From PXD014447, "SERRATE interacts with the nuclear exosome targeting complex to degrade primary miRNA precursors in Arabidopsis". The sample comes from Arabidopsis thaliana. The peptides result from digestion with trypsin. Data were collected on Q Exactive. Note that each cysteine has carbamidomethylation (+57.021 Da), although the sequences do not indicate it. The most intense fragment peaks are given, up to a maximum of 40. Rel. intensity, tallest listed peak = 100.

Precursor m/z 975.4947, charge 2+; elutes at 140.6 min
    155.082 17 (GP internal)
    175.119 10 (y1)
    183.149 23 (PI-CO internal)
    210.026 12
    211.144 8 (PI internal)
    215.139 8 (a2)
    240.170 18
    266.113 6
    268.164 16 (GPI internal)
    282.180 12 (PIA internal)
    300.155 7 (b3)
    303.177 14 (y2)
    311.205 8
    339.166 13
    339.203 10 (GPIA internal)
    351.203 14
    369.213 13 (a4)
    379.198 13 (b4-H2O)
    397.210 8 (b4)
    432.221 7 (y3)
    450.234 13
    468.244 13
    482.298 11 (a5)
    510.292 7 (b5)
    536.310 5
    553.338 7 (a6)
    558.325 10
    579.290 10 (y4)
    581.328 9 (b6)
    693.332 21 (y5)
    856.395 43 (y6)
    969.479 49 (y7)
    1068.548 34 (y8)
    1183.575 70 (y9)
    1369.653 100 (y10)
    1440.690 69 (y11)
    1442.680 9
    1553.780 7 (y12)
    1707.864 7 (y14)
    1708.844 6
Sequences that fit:
1) LEGPIAWDVLYNFEQR: 99%
Modified residues: none
Formula: C91H132N22O26
Monoisotopic mass: 1948.9683 Da
Precursor error: +3.3 ppm
Matched intensity: 83%
Backbone bonds with an ion: 14 of 15
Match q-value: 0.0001